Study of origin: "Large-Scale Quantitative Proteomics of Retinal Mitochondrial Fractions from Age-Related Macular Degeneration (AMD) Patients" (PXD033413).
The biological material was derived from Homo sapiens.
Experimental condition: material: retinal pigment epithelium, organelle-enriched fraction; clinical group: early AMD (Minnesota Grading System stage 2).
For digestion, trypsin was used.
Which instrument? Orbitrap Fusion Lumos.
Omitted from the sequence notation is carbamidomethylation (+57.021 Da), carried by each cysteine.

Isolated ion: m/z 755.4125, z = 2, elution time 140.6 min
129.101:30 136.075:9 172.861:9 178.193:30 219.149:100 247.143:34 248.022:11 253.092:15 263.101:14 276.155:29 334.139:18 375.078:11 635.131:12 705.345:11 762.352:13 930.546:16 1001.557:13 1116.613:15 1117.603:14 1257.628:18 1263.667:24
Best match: FVFDAVTDIIIKE
Certainty: 90%
Alternatives: nothing close
Molecular formula: C72H112N14O21
Calculated monoisotopic mass: 1508.8126 Da
Mass error: -1.5 ppm
Share of listed intensity explained: 56%
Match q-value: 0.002
Measured neutral mass: 1508.810 Da
Specificity: one end was not made by the enzyme
Residues whose order the peaks leave open: F1-V2, D4-A5, V6-I11, K12-E13
Assignments: a2 219.149, b2 247.143, y2 276.155, y11 1263.667, int(FDA) 334.139, y8 930.546, y10 1116.613, int(FD) 263.101